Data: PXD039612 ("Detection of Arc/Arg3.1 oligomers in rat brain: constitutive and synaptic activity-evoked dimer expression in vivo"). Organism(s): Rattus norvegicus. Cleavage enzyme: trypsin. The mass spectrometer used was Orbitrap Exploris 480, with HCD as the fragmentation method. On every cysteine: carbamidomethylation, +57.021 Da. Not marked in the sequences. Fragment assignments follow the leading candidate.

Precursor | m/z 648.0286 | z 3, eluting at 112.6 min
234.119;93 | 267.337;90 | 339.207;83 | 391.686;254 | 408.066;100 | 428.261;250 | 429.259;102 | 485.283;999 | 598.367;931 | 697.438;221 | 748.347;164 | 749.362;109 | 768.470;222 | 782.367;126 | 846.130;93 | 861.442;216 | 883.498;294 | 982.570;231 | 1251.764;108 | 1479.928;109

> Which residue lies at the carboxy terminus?
That is arginine (R).

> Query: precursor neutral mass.
First m/z − 1.00728, then × 3: 1941.064 Da.

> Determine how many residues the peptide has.
Residue count: 19.

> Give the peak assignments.
- 428.261: y4
- 485.283: y5
- 598.367: y6
- 697.438: y7
- 748.347: b7
- 768.470: y8
- 861.442: b8
- 883.498: y9
- 982.570: y10

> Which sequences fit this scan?
LIDDAYGLVVDAVLGPGVR, probability 0.99

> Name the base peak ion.
The annotation at m/z 485.283 is y5, which stands for the last 5 residues (GPGVR), charge 1+.

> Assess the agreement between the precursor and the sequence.
The calculated m/z is 648.0263, so the error is +3.5 ppm.